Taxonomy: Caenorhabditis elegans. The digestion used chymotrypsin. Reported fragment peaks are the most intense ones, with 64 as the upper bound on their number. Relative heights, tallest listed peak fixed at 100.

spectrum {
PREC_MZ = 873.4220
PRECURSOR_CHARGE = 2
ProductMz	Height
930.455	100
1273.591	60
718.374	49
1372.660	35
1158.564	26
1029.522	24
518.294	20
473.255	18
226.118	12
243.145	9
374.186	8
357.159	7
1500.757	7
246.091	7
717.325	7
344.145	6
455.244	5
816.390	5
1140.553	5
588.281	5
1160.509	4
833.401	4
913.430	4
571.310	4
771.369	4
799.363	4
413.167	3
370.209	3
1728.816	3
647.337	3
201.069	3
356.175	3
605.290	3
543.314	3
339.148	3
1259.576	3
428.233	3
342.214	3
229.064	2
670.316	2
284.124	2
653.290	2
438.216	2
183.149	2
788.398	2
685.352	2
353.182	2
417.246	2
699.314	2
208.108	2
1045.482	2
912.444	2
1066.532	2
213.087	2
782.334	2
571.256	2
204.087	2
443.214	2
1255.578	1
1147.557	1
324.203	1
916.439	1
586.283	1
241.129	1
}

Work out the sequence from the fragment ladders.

With m/z 873.4220 and charge 2+, the precursor has a neutral mass of 1744.829 Da.

The y ions, taken from the C-terminus, build up from water plus a proton (19.018):
y(n) 417.246: +398.228 = a gap that this step does not resolve
y(n) 518.294: +101.048 = T
y(n) 647.337: +129.043 = E
y(n) 718.374: +71.037 = A
y(n) 833.401: +115.027 = D
y(n) 930.455: +97.054 = P
y(n) 1029.522: +99.067 = V
y(n) 1158.564: +129.042 = E
y(n) 1273.591: +115.027 = D
y(n) 1372.660: +99.069 = V
y(n) 1500.757: +128.097 = K
From the last y ion to the intact peptide (MH+): 245.08 = a gap that may be M + N (this step gives no order)

b ladder from the N-terminus, baseline proton = 1.007:
b2 246.091: +245.084 = a gap that may be M + N (this step gives no order)
b3 374.186: +128.095 = K
b4 473.255: +99.069 = V
b5 588.281: +115.026 = D
b6 717.325: +129.044 = E
b7 816.390: +99.065 = V

Together the steps give <gap 245.084>KVDEVPDAET<gap 398.228>, with each open stretch written as its mass.

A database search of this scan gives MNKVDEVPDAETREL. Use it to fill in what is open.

Gap 245.084 -> MN (245.083)
Gap 398.228 -> REL (398.228)
Total: 1744.830 Da calculated, 1744.829 Da from the precursor.

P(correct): 99%
Fragment ions:
| m/z | ion |
|---|---|
| 213.087 | internal PD |
| 229.064 | b2-17 |
| 243.145 | internal NK |
| 246.091 | b2 |
| 284.124 | internal PDA |
| 342.214 | internal NKV |
| 344.145 | internal VDE |
| 356.175 | b3-18 |
| 357.159 | b3-17 |
| 374.186 | b3 |
| 413.167 | internal PDAE |
| 417.246 | y3 |
| 443.214 | internal VDEV |
| 455.244 | b4-18 |
| 473.255 | b4 |
| 518.294 | y4 |
| 571.256 | b5-17 |
| 588.281 | b5 |
| 647.337 | y5 |
| 670.316 | internal PDAETR |
| 699.314 | b6-18 |
| 717.325 | b6 |
| 718.374 | y6 |
| 788.398 | a7 |
| 799.363 | b7-17 |
| 816.390 | b7 |
| 833.401 | y7 |
| 912.444 | y8-18 |
| 930.455 | y8 |
| 1029.522 | y9 |
| 1140.553 | y10-18 |
| 1158.564 | y10 |
| 1255.578 | y11-18 |
| 1273.591 | y11 |
| 1372.660 | y12 |
| 1500.757 | y13 |